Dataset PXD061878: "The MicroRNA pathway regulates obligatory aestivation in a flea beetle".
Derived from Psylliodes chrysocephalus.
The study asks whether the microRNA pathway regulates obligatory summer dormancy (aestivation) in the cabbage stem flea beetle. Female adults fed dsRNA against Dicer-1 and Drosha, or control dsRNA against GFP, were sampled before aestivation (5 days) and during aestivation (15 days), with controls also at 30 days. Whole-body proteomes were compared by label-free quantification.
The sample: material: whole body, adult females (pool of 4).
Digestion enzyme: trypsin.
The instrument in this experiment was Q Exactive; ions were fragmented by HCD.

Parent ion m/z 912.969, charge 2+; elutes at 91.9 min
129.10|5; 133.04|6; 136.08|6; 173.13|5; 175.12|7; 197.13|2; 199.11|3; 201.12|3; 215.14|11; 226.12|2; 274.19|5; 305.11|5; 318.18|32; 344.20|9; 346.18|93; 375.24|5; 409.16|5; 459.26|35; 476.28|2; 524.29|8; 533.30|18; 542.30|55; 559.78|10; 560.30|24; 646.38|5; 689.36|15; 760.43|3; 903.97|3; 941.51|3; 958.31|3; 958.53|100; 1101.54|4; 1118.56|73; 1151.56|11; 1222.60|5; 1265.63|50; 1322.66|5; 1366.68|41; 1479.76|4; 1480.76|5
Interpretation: [Formyl]-LGFLTFC[Carbamidomethyl]PTNLGTTVR 90%
Theoretical neutral mass: 1823.9240 Da; Cleavages seen: 13 of 15; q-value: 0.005; Source protein: arginine kinase (PSYICH_LOCUS4145, A0A9P0CNS8); Residues: 265-280; Species: Psylliodes chrysocephalus; Precursor neutral mass: 1823.923 Da; Order not shown by the fragments: L1-G2, P8-T9
Peak annotations:
m/z 133.04: immonium C(cam)
m/z 173.13: int. TV-CO
m/z 175.12: y1
m/z 197.13: int. LT-H2O
m/z 199.11: b2
m/z 201.12: int. TV
m/z 215.14: int. LT
m/z 274.19: y2
m/z 318.18: a3
m/z 346.18: b3
m/z 375.24: y3
m/z 409.16: int. TFC[Carbamidomethyl]
m/z 459.26: b4
m/z 476.28: y4
m/z 533.30: y5
m/z 542.30: b5-H2O
m/z 559.78: y10++
m/z 560.30: b5
m/z 646.38: y6
m/z 689.36: b6-H2O
m/z 760.43: y7
m/z 903.97: precursor-H2O++
m/z 941.51: y9-NH3
m/z 958.53: y9
m/z 1101.54: y10-NH3
m/z 1118.56: y10
m/z 1265.63: y11
m/z 1366.68: y12
m/z 1479.76: y13
m/z 1480.76: y13 isotope